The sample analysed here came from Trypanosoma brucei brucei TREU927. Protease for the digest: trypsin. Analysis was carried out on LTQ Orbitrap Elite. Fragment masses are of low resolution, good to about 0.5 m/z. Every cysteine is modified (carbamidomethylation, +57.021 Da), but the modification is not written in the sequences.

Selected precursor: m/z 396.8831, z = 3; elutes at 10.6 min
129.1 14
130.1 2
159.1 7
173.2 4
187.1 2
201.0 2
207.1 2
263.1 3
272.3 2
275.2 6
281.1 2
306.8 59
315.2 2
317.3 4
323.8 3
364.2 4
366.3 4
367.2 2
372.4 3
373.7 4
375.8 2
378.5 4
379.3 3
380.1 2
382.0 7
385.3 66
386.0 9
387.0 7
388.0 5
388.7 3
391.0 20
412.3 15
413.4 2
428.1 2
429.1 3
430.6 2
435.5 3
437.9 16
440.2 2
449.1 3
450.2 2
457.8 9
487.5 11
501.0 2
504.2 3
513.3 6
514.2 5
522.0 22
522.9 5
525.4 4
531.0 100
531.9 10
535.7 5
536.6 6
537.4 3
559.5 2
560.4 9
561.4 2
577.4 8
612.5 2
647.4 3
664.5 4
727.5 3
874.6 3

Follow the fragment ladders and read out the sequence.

Precursor neutral mass is 1187.627 Da (m/z 396.8831, charge state 3+).

The y-ion series, read from the C-terminus, with a start of 19.018 (water plus a proton):
y2 275.2: +256.2 = maybe K/Q + K/Q
y3 412.3: +137.1 = H
y4 525.4: +113.1 = L/I
y5 612.5: +87.1 = S
y6 727.5: +115.0 = D
From the final y ion to the whole peptide (MH+): 461.1 = an unread stretch

b series read N-terminus first; origin at a proton (1.007):
b 315.2: +314.2 = a gap that could be K/Q + W
b 577.4: +262.2 = a gap that could be D + F, or D + M(+15.99), or M + M, or V + Y
b 664.5: +87.1 = S

Between the cleavages of b 315.2 and y 727.5, by the precursor mass: 146.9 = F

Partial sequence: [314.2]FDSLH[256.2]. Read L as L or I.

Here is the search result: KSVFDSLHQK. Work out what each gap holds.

The gap of 314.2 is KSV, calculated 314.195.
The gap of 256.2 is QK, calculated 256.154.
The whole peptide comes to 1187.630 Da, against 1187.627 measured.

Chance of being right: 99%
Ions assigned:
275.2 → y2
412.3 → y3
525.4 → y4
612.5 → y5
306.8 → y5²⁺
727.5 → y6
364.2 → y6²⁺
437.9 → y7²⁺
487.5 → y8²⁺
531.0 → y9²⁺
315.2 → b3
577.4 → b5
664.5 → b6
457.8 → b8²⁺
129.1 → y1-H2O
522.0 → b9²⁺ or y9-H2O²⁺
391.0 → prec-H2O³⁺
413.4 → y3+i